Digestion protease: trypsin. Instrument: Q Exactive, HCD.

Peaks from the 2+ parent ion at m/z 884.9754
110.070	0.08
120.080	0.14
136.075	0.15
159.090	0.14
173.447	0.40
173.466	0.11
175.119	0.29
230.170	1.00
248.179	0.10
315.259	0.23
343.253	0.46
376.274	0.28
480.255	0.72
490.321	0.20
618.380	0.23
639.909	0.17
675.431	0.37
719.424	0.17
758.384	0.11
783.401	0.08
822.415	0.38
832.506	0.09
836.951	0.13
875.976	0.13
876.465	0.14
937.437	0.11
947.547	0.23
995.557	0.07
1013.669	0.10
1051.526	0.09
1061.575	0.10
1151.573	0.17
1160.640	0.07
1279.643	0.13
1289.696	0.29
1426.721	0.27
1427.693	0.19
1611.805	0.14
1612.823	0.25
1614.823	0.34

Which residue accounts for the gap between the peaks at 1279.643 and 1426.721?
Spacing 147.078 -> phenylalanine (F), residue mass 147.068.

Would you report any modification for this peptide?
Yes. Modification(s): a TMT 6/10/11-plex tag on the N-terminus.

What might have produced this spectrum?
(tmt)-LFQTIDNLDYAAR (prob. 0.99)

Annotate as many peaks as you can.
120.080 F immonium, 136.075 Y immonium, 175.119 y(1), 230.170 whole tag, 315.259 a(1), 343.253 b(1), 480.255 y(4), 490.321 b(2), 618.380 b(3), 719.424 b(4), 822.415 y(7), 832.506 b(5), 875.976 p-H2O++, 876.465 p-NH3++, 937.437 y(8), 947.547 b(6), 1061.575 b(7), 1151.573 y(10), 1279.643 y(11), 1289.696 b(9), 1426.721 y(12)

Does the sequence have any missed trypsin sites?
None present.

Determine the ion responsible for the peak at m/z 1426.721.
mz=1426.721; ion=y(12); description=the last 12 residues (FQTIDNLDYAAR), charge 1+

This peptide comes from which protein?
Oxygen-evolving enhancer protein 3-2, chloroplastic (PSBQ2, Q41932), residues 192 to 204 (shared; other genes: 1).